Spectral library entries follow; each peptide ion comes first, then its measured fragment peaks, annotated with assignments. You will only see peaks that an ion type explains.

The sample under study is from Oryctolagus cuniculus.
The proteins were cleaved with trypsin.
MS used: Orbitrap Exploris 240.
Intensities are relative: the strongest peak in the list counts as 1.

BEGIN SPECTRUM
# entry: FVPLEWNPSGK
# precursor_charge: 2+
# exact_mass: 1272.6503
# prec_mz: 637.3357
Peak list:
120.081(1.000) imm(F)
129.102(0.751) y1-H2O
130.086(0.271) y1-NH3
147.113(0.510) y1
159.093(0.157) imm(W)
219.150(0.290) a2
388.221(0.261) y4
514.265(0.162) y9++
688.349(0.148) y6
817.389(0.296) y7
930.468(0.188) y8
1027.525(0.181) y9
END SPECTRUM
ID confidence: 99%

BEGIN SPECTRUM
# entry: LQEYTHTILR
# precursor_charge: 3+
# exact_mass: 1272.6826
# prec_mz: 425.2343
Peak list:
110.071(0.779) imm(H)
136.076(0.734) imm(Y)
158.094(0.184) y1-NH3
175.119(1.000) y1
502.335(0.557) y4
572.298(0.219) y9-NH3++
639.395(0.359) y5
740.441(0.281) y6
903.504(0.182) y7
END SPECTRUM
ID confidence: 99%